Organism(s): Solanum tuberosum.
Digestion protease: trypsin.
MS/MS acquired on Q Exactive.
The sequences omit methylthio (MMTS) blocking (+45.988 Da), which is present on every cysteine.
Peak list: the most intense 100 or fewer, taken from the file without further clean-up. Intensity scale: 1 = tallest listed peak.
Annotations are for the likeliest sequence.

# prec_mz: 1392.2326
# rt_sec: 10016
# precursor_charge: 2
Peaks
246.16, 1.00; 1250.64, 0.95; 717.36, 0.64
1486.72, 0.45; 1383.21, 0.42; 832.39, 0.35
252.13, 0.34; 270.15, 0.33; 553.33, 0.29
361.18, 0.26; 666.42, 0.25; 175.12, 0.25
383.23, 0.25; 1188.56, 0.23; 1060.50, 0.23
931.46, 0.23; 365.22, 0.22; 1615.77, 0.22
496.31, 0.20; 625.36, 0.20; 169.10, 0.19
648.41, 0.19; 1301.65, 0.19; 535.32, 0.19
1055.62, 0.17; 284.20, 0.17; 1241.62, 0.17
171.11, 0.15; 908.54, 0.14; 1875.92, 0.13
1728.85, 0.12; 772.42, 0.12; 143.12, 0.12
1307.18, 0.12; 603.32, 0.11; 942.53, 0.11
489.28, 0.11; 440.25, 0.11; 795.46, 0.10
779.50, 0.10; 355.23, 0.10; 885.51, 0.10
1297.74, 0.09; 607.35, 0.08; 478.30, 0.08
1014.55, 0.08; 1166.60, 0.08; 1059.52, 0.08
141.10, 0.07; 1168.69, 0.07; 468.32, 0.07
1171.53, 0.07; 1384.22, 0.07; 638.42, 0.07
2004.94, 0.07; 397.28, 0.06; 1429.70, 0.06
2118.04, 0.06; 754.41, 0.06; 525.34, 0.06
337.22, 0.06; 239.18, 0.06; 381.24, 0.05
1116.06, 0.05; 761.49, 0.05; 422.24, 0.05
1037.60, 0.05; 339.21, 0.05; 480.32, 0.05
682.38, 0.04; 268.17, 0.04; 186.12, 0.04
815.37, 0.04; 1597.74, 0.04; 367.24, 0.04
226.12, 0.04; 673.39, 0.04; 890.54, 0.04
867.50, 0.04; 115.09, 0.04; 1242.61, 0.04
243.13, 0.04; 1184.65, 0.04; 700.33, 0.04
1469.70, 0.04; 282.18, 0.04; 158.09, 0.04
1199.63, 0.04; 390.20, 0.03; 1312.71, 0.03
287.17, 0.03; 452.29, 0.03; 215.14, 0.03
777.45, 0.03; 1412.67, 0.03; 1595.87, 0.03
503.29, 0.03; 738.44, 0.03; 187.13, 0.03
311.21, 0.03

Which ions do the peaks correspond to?
* 175.12 = y1
* 246.16 = y2
* 361.18 = y3
* 489.28 = y4
* 603.32 = y5
* 717.36 = y6
* 832.39 = y7
* 931.46 = y8
* 1060.50 = y9
* 1188.56 = y10
* 1301.65 = y11
* 1429.70 = y12
* 1486.72 = y13
* 1615.77 = y14
* 1728.85 = y15
* 1875.92 = y16
* 2004.94 = y17
* 2118.04 = y18
* 1059.52 = y18 2+
* 1116.06 = y19 2+
* 1166.60 = y20 2+
* 1250.64 = y22 2+
* 1307.18 = y23 2+
* 171.11 = b2
* 284.20 = b3
* 452.29 = b5
* 553.33 = b6
* 666.42 = b7
* 779.50 = b8
* 908.54 = b9
* 1055.62 = b10
* 1168.69 = b11
* 1297.74 = b12
* 158.09 = y1-NH3
* 815.37 = y7-NH3
* 1171.53 = y10-NH3
* 1412.67 = y12-NH3
* 1469.70 = y13-NH3
* 1597.74 = y14-H2O
* 1241.62 = y22-H2O 2+
* 535.32 = b6-H2O
* 648.41 = b7-H2O
* 761.49 = b8-H2O
* 890.54 = b9-H2O
* 1037.60 = b10-H2O
* 143.12 = a2
* 525.34 = a6
* 638.42 = a7
* 215.14 = int. TI
* 243.13 = int. LE
* 252.13 = int. PAT-H2O
* 270.15 = int. PAT
* 282.18 = int. IPA
* 383.23 = int. IPAT
* 390.20 = int. LEF
* 496.31 = int. PATIL
* 503.29 = int. ILEF
* 625.36 = int. PATILE

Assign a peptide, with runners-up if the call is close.
  GIIPATILEFLEGQLQEVDNNKDAR - 99%

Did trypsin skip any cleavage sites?
1 found, after K22.